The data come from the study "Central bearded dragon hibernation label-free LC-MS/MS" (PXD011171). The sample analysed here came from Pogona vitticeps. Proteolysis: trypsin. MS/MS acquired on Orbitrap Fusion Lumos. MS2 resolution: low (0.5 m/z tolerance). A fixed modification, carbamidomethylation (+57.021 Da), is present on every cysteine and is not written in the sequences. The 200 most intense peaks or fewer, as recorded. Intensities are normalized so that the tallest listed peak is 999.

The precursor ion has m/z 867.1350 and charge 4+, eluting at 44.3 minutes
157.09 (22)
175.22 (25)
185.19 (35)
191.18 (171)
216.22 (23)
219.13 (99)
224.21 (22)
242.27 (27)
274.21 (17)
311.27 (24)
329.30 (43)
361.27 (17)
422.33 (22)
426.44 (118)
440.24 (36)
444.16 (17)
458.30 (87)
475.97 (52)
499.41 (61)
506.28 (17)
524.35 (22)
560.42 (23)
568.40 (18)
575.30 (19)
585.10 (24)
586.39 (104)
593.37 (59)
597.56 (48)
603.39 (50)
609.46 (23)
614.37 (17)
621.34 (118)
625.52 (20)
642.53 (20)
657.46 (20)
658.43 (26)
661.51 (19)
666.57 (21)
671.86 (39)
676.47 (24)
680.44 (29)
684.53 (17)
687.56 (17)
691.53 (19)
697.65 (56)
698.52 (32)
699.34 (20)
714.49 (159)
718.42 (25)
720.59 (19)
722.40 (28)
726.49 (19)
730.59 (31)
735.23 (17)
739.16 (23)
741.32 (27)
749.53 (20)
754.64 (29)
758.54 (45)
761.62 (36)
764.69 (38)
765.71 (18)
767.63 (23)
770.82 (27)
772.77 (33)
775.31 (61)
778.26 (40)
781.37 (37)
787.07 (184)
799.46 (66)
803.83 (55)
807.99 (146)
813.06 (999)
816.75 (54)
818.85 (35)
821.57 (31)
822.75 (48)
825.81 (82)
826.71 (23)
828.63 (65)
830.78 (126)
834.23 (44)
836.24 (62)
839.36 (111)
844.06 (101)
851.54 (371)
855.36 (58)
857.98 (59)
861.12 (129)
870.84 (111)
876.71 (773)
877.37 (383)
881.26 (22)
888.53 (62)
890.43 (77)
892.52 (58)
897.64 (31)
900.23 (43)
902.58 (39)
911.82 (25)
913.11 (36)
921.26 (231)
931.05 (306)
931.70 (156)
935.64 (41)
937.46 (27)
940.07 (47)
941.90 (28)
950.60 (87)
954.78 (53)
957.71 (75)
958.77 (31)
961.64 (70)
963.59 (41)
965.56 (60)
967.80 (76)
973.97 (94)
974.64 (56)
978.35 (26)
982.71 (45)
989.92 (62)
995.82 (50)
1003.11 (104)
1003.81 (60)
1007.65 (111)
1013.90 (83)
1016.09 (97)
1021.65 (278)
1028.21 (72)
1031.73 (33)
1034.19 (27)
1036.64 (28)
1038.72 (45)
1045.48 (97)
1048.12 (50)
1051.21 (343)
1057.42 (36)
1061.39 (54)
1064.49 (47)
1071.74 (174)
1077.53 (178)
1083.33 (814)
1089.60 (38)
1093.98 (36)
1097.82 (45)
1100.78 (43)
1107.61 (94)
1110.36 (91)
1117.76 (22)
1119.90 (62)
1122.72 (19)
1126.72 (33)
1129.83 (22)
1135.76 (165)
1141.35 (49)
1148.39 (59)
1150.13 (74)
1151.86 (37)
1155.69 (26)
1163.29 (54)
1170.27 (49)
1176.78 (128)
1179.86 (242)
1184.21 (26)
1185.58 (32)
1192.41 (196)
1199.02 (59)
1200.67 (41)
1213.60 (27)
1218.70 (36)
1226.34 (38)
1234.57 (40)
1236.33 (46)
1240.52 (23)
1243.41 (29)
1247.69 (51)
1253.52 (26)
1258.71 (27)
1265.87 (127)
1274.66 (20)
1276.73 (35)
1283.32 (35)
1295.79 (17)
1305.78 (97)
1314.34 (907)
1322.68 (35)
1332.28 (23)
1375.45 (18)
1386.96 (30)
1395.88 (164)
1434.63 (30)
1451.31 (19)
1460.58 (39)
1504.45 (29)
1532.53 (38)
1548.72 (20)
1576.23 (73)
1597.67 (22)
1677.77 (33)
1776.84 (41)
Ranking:
1) M(ox)APSGSEYPGDGSAESRDYVAENEVHQSPGGIR (almost certain, 99%)
PTMs: oxidation on M1 | Elemental formula: C143H217N43O56S | Precursor mass error: -1.9 ppm | Intensity explained: 39% | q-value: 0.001 | Protein: Rabphilin-3A (RPH3A, A0A6J0UEG4) | Observed mass: 3464.511 Da | Residues whose order the peaks leave open: M1-A2, S4-G5, G10-D11, G12-S13, A14-E15, S16-A21, E22-E24, P29-I32
Explained peaks:
mz,ion
1314.34,y(25)^2+
1083.33,y(31)^3+
876.71,y(25)^3+
877.37,y(16)-H2O^2+ or y(16)-NH3^2+
851.54,y(8)
1051.21,y(30)^3+
931.05,y(26)^3+
1179.86,y(22)^2+
787.07,y(22)^3+
191.18,a(2)
1395.88,y(26)^2+
714.49,y(7)
1265.87,y(24)^2+
426.44,y(8)^2+
839.36,b(8)
1007.65,y(18)^2+
1003.11,y(28)^3+
586.39,y(6)
844.06,y(24)^3+
219.13,b(2)
973.97,y(27)^3+
1107.61,y(20)^2+
950.60,y(9)
499.41,y(5)
1322.68,y(12)
175.22,y(1)